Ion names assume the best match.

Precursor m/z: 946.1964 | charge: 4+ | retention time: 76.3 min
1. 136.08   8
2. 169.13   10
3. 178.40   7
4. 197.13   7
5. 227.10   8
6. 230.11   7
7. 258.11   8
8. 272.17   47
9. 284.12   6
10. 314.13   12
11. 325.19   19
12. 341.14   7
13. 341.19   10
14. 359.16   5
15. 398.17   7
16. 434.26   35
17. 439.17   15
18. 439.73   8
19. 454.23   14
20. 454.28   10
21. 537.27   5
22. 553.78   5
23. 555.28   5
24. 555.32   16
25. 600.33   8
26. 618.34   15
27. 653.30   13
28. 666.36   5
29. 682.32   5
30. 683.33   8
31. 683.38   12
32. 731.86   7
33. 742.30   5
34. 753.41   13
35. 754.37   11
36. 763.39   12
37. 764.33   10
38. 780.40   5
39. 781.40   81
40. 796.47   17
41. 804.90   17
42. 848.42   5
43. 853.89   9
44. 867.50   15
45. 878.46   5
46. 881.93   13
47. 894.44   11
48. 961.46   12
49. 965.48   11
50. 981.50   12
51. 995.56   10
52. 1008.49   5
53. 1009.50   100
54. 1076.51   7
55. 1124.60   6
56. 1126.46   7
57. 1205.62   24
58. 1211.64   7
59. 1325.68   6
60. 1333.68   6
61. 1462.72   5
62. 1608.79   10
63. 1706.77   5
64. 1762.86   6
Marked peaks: 272.17 = y2, 439.17 = y3, 653.30 = y5, 894.44 = y7, 965.48 = y8, 1706.77 = y15, 853.89 = y15(2+), 434.26 = b1, 618.34 = b3, 781.40 = b4, 878.46 = b5, 1009.50 = b6, 1205.62 = b8, 1333.68 = b9, 1462.72 = b10, 1762.86 = b13, 341.19 = y3-H3PO4, 454.28 = y4-H3PO4, 555.32 = y5-H3PO4, 683.38 = y6-H3PO4, 764.33 = y6-NH3, 796.47 = y7-H3PO4, 867.50 = y8-H3PO4, 995.56 = y9-H3PO4, 1076.51 = y9-NH3, 1124.60 = y10-H3PO4, 1211.64 = y11-H3PO4, 1325.68 = y12-H3PO4, 1608.79 = y15-H3PO4, 804.90 = y15-H3PO4(2+), 848.42 = y16-H3PO4(2+), 961.46 = y18-H3PO4(2+), 600.33 = b3-H2O, 763.39 = b4-H2O, 753.41 = a4, 981.50 = a6, 169.13 = int. PV-CO, 197.13 = int. PV, 227.10 = int. PE, 230.11 = int. TQ, 258.11 = int. QE, 284.12 = int. PGE, 314.13 = int. PES, 325.19 = int. PVQ, 341.14 = int. QET-H2O, 359.16 = int. QET, 398.17 = int. PGEN, 454.23 = int. PVQE, 555.28 = int. PVQET, 682.32 = int. PMPVQE, 683.33 = int. PVQETQ, 136.08 = Y immonium
ID: [+304.2071]-EPSYPMPVQETQAPESPGENSEQALQTLS[+79.9663]PR (almost certain, 99%)
Modified residues: a TMTpro tag on the N-terminus and phosphorylation on S29
Mass error: +1.3 ppm
Intensity explained: 90%
Cleavages seen: 15 of 30
Precursor neutral mass: 3780.756 Da

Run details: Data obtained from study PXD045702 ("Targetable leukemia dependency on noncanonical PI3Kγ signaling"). Derived from Homo sapiens. Sample details: extract: phosphopeptide enrichment (Fe-NTA). Proteins were proteolysed with trypsin. Setup: Orbitrap Fusion Lumos, HCD.